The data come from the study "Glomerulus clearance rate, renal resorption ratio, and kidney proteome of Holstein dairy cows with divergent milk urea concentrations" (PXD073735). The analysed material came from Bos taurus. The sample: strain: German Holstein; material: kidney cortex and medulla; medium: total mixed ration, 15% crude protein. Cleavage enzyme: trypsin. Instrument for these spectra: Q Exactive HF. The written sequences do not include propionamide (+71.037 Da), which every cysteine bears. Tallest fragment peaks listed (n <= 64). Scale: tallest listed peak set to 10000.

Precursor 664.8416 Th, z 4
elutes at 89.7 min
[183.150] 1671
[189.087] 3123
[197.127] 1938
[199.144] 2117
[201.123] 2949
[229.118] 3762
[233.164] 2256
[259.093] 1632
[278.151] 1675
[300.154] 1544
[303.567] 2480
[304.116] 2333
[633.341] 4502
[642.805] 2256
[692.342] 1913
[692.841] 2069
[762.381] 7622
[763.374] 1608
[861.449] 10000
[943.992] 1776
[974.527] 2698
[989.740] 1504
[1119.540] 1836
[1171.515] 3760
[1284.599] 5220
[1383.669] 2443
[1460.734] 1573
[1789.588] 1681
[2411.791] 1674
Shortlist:
#1 STDAASVVHSTDLVVEAIVENLQMK: 90%
Mass error: -2.0 ppm
Bonds covered: 10 of 24
Protein match: Hydroxyacyl-coenzyme A dehydrogenase, mitochondrial (HADH, F1N338)
Location: 103-127
Precursor neutral mass: 2655.337 Da
Termini: one end was not made by the enzyme
Identified fragments: y7 = 861.45, y6 = 762.38, b13 = 1284.60, y5 = 633.34, DL internal = 229.12, b12 = 1171.52, b2 = 189.09, DL-CO internal = 201.12, y8 = 974.53, b14 = 1383.67, b3 = 304.12, b13 2+ = 642.81, VV internal = 199.14, b14 2+ isotope = 692.84, b14 2+ = 692.34, y2 = 278.15, VEA internal = 300.15